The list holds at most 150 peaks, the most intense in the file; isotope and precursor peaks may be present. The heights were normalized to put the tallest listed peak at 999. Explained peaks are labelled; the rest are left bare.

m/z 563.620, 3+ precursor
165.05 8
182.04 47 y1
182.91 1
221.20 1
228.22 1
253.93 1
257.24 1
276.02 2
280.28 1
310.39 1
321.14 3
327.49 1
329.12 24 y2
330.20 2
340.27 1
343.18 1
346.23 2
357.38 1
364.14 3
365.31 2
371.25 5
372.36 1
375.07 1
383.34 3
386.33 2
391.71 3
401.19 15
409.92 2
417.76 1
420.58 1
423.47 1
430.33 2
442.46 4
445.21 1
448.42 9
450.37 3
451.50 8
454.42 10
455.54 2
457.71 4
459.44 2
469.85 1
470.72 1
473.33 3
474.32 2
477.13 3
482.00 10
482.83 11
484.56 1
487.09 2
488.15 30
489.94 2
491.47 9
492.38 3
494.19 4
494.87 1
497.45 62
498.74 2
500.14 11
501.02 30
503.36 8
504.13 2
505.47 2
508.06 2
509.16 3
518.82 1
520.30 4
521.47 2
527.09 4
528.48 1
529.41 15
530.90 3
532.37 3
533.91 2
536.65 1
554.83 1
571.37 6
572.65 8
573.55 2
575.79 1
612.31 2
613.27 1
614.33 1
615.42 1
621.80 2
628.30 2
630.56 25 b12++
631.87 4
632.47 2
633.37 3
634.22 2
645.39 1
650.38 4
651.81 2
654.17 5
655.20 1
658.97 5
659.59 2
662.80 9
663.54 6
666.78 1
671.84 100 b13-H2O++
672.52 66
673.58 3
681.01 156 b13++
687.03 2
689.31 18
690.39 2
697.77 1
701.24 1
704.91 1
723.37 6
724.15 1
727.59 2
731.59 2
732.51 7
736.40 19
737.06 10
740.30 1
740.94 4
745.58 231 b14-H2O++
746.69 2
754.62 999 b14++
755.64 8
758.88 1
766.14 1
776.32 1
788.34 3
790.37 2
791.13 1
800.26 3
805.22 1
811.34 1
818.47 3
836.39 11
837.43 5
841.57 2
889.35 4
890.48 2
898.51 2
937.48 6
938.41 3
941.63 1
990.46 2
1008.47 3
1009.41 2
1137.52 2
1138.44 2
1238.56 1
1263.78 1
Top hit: RITEATKTVGSDTFY
Match confidence: 0.99
PTMs: none | Intensity explained: 71% | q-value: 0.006 | Protein's organism: Homo sapiens | Precursor neutral mass: 1687.838 Da

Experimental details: Sample origin: Homo sapiens. Sample conditions: material: plasma; extract: pull-down eluate, SDS-PAGE gel band, trypsin and chymotrypsin in-gel digest; fraction: gel spot 38. Proteins were cut into peptides with chymotrypsin. Run on LTQ Orbitrap, fragmented with CID. The fragment scans are low resolution (about ±0.5 m/z).